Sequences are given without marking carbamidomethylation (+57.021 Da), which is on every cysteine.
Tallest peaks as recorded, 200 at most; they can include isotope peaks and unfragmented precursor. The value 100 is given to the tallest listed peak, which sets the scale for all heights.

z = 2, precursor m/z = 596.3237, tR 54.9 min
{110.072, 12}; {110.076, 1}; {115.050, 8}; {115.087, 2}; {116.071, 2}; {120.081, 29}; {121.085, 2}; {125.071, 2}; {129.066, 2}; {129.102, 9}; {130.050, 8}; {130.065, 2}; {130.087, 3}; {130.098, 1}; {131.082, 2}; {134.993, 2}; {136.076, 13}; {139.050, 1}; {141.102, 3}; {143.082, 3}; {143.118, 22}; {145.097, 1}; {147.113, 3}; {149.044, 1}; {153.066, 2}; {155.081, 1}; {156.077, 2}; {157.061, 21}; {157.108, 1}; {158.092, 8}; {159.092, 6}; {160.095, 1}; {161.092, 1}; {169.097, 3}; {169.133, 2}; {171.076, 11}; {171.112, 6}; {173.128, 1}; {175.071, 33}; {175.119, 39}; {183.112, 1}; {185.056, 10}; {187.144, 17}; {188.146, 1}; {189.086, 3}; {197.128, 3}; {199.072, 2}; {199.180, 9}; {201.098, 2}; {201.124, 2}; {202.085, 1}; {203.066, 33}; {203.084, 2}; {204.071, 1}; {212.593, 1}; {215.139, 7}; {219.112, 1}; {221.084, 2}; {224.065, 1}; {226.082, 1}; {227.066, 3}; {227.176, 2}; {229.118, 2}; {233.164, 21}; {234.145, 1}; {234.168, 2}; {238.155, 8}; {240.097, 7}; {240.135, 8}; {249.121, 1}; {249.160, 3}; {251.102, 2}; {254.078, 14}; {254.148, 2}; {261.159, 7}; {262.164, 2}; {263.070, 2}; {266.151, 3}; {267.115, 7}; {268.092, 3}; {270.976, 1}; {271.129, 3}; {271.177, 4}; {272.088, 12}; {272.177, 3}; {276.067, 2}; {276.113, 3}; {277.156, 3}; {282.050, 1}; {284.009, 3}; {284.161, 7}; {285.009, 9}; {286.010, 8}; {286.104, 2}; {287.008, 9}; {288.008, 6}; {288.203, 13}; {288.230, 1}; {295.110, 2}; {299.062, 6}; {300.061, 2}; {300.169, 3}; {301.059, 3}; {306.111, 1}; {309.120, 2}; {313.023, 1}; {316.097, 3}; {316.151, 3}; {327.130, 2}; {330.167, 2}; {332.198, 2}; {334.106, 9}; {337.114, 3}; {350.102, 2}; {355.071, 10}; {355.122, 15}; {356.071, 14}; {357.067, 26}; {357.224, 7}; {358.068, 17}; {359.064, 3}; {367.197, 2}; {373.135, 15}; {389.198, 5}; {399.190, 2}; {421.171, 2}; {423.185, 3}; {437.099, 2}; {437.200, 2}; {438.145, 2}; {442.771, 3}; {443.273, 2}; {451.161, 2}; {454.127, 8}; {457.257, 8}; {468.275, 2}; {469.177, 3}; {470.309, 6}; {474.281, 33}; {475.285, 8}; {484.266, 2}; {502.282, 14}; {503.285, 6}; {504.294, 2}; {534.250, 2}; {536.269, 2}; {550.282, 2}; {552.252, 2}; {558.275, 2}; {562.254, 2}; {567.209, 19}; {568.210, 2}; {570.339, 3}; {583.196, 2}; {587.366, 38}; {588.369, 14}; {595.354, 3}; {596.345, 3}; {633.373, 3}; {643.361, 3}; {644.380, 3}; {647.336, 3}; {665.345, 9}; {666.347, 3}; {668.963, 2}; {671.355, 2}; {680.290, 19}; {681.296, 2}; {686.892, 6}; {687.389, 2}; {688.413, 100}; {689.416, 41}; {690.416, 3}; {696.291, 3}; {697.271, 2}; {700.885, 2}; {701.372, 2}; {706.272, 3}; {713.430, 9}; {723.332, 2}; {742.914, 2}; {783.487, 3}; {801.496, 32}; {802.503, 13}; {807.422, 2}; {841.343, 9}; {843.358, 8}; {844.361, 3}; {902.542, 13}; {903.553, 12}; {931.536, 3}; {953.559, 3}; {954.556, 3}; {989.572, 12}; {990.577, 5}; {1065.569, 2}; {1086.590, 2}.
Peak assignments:
y1: 175.119
y2: 288.203
y3: 474.281
y4: 587.366
y5: 688.413
y6: 801.496
y7: 902.542
y8: 989.572
b2: 203.066
y1-H2O: 157.108
y1-NH3: 158.092
y2-NH3: 271.177
y3-NH3: 457.257
y4-NH3: 570.339
y6-H2O: 783.487
y7-H2O^2: 442.771
b2-H2O: 185.056
b3-H2O: 272.088
b4-H2O: 373.135
a2: 175.071
int ST-CO: 161.092
int ST-H2O: 171.076
int TL-CO: 187.144
int ST: 189.086
int TL-H2O: 197.128
int TL: 215.139
int LW-CO: 272.177
int LW: 300.169
imm. W: 159.092
imm. W M+1: 160.095
int TL-CO M+1: 188.146
b2 M+1: 204.071
y7-H2O^2 M+1: 443.273
y3 M+1: 475.285
y4 M+1: 588.369
y5 M+1: 689.416
y5 M+2: 690.416
y6 M+1: 802.503
y8 M+1: 990.577
Likeliest peptide: DSSTLTLWLR
Reliability: almost certain
Other contenders: n/a
Elemental formula: C53H86N14O17
Calculated monoisotopic mass: 1190.6295 Da
Error: +2.8 ppm
Matched intensity: 43%
Bonds covered: 8 of 9
Taxon: Homo sapiens
Precursor neutral mass: 1190.633 Da

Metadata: The sample was sourced from Homo sapiens. The spectra were recorded with HCD fragmentation.